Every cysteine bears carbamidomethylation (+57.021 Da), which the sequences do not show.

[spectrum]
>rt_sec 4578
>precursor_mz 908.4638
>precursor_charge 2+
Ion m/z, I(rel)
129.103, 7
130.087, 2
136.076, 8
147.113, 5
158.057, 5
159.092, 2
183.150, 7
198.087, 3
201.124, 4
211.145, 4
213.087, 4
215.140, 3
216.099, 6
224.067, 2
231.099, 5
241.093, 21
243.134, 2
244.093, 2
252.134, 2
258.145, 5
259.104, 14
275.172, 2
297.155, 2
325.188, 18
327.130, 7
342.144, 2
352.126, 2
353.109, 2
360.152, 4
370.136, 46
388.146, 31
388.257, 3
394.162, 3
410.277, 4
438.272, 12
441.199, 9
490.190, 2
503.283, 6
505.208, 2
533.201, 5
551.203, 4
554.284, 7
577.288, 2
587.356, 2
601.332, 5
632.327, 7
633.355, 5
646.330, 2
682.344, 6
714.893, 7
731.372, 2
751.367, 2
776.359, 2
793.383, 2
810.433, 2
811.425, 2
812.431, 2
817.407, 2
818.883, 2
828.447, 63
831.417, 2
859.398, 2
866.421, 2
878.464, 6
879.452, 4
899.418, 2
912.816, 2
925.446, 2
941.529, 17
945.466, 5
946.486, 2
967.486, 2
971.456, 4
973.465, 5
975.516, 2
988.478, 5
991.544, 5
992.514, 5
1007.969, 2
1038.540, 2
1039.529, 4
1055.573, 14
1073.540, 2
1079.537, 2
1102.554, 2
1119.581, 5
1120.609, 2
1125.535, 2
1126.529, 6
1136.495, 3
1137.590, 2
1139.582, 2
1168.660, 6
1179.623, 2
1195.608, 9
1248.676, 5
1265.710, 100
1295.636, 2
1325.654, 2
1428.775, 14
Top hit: [Carbamyl]-NTEYPLNLPVEDIQK
Chance of being right: 99%
Other candidates: none
Formula: C80H126N20O28; Calculated mass: 1814.9050 Da; Precursor error: +4.4 ppm; Explained intensity: 74%; Bonds covered: 13 of 14; Protein match: MORC family CW-type zinc finger protein 3 (MORC3, Q14149); Location: 390-404; Protein's organism: Homo sapiens; Precursor neutral mass: 1814.913 Da; Order taken from the database: P9-V10
Peaks accounted for: 129.103 (y1-H2O), 130.087 (y1-NH3), 136.076 (Y immonium), 147.113 (y1), 158.057 (b1), 183.150 (internal PL-CO), 211.145 (internal PL), 213.087 (internal TE-H2O), 231.099 (internal TE), 241.093 (b2-H2O), 258.145 (y2-NH3), 259.104 (b2), 275.172 (y2), 325.188 (internal PLN), 360.152 (a3), 370.136 (b3-H2O), 388.146 (b3), 388.257 (y3), 394.162 (internal TEY), 438.272 (internal PLNL), 441.199 (internal PVED), 503.283 (y4), 533.201 (b4-H2O), 554.284 (internal PVEDI), 632.327 (y5), 633.355 (y11 2+), 682.344 (internal PVEDIQ), 714.893 (y12 2+), 810.433 (y7-H2O), 811.425 (y7-NH3), 828.447 (y7), 941.529 (y8), 971.456 (b8-NH3), 988.478 (b8), 1038.540 (y9-NH3), 1055.573 (y9), 1168.660 (y10), 1248.676 (y11-NH3), 1265.710 (y11), 1295.636 (b11-H2O), 1428.775 (y12)

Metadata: Taxonomy: Homo sapiens. Recorded for this sample: strain: U2OS; treatment: hydroxyurea; time: 24 h; extract: His10-SUMO-2 conjugate purification (denaturing). The peptides come from proteins digested with trypsin. Method used for fragmentation: HCD.